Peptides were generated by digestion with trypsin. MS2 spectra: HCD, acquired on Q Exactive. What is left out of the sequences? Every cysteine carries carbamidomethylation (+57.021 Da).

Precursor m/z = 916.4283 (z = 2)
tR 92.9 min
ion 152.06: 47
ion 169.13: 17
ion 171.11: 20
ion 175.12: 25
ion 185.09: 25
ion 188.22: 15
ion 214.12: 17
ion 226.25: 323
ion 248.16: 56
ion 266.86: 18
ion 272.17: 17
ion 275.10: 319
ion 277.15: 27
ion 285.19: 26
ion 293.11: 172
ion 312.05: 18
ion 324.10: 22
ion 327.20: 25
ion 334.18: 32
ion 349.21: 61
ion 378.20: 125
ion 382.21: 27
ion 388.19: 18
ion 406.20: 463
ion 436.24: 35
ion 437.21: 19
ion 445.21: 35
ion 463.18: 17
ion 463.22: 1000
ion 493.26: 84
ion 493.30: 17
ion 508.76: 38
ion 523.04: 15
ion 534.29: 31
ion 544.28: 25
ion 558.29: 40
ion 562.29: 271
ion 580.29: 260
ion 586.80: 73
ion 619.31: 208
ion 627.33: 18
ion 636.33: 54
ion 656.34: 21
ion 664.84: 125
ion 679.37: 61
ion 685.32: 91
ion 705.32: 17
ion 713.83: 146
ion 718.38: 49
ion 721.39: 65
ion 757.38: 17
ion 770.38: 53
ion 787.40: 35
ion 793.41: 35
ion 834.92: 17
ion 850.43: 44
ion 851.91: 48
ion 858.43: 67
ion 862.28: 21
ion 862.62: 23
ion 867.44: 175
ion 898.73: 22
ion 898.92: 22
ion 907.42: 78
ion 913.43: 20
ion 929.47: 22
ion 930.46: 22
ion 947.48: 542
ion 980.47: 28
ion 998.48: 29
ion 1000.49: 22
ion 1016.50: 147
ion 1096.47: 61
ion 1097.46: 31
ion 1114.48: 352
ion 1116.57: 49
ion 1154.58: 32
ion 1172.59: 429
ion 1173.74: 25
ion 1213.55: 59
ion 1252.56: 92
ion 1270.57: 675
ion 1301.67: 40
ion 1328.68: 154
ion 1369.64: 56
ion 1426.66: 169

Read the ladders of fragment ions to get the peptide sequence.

At charge 2+, a precursor m/z of 916.4283 gives a neutral mass of 1830.842 Da.

Starting from water plus a proton (19.018), the y series reads from the C-terminus:
y2 248.16: +229.14 = a gap consistent with K + T
y3 349.21: +101.05 = T
y4 436.24: +87.03 = S
y5 493.26: +57.02 = G
y6 580.29: +87.03 = S
y7 679.37: +99.08 = V
y8 793.41: +114.04 = N
y9 850.43: +57.02 = G
y10 947.48: +97.05 = P
y11 1114.48: +167.00 = S(+79.97)
y12 1213.55: +99.07 = V
y13 1270.57: +57.02 = G
y14 1369.64: +99.07 = V
y15 1426.66: +57.02 = G
Whole peptide (MH+) minus the last y ion: 405.19 = a gap of unknown composition

b ladder, starting at 1.007 for a proton, read from the N-terminus:
b2 293.11: +292.10 = a gap consistent with E + Y
b3 406.20: +113.09 = L/I
b4 463.22: +57.02 = G
b5 562.29: +99.07 = V
b6 619.31: +57.02 = G
b7 718.38: +99.07 = V
b 1252.56: +534.18 = a gap of unknown composition

That gives [292.10 Da]LGVGVS[+79.9663]PGNVSGST[229.14 Da]; these steps do not settle the rest. L is written for L/I.

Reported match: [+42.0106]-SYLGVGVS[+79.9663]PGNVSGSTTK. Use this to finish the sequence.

292.10 = [+42.0106]-SY (calculated 292.106)
229.14 = TK (calculated 229.143)
Peptide mass: 1830.840 Da (calculated).

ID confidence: near certain, 99%
Ion assignments: 248.16: y2 | 349.21: y3 | 436.24: y4 | 493.26: y5 | 580.29: y6 | 679.37: y7 | 793.41: y8 | 850.43: y9 | 947.48: y10 | 1114.48: y11 | 1213.55: y12 | 1270.57: y13 | 1369.64: y14 | 685.32: y14^2 | 1426.66: y15 | 713.83: y15^2 | 770.38: y16^2 | 851.91: y17^2 | 293.11: b2 | 406.20: b3 | 463.22: b4 | 562.29: b5 | 619.31: b6 | 718.38: b7 | 1252.56: b12 | 929.47: y10-18 | 1016.50: y11-98 | 1096.47: y11-18 | 1097.46: y11-17 | 508.76: y11-98^2 | 558.29: y12-98^2 | 1172.59: y13-98 | 586.80: y13-98^2 | 636.33: y14-98^2 | 1328.68: y15-98 | 664.84: y15-98^2 | 705.32: y15-17^2 | 721.39: y16-98^2 | 275.10: b2-18 | 388.19: b3-18 | 445.21: b4-18 | 544.28: b5-18 | 787.40: b8-98 | 1154.58: b12-98 | 378.20: a3 | 534.29: a5 | 867.44: p-98^2 | 907.42: p-18^2 | 171.11: internal-LG | 214.12: internal-NV | 277.15: internal-YL | 324.10: internal-GVS[+79.9663] | 327.20: internal-LGVG | 334.18: internal-YLG